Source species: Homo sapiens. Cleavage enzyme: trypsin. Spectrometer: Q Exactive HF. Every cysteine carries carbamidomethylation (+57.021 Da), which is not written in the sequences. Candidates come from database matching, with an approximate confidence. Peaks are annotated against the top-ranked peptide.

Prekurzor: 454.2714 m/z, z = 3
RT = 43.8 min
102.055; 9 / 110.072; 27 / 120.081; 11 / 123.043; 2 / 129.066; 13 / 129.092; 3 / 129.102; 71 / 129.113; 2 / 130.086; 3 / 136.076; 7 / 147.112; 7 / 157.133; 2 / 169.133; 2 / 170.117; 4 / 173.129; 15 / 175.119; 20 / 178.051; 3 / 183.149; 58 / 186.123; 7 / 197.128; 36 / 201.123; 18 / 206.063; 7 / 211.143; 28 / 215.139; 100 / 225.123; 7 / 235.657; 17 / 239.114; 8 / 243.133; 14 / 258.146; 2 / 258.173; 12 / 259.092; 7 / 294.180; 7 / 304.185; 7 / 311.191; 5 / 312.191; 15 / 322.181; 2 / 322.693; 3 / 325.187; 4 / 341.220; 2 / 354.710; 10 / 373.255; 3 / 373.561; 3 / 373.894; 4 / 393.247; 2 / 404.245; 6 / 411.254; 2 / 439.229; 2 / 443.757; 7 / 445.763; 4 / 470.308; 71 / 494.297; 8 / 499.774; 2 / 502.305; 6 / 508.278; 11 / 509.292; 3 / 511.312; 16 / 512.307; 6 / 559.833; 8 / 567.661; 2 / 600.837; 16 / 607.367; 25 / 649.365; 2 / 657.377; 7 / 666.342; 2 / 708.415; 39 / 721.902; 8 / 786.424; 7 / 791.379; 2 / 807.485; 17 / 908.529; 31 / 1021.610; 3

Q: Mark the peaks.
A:
102.055 a1
110.072 H immonium
129.113 R immonium
169.133 int PV-CO
173.129 int TV-CO
175.119 y1
183.149 int IP-CO
197.128 int PV
201.123 int TV
211.143 int IP
215.139 a2
225.123 b2-H2O
235.657 y4(2+)
239.114 int TH
243.133 b2
304.185 y5(2+)
312.191 a3
354.710 y6(2+)
373.255 y3
373.561 y10(3+)
373.894 y10(3+) iso1
404.245 y7(2+)
411.254 y11(3+)
439.229 int TVTH
445.763 y8-H2O(2+)
470.308 y4
502.305 y9-H2O(2+)
511.312 y9(2+)
512.307 int PLTVT
559.833 y10(2+)
607.367 y5
649.365 int PLTVTH
708.415 y6
807.485 y7
908.529 y8
1021.610 y9

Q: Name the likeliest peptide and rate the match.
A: EIPLTVTHPVVR - 99%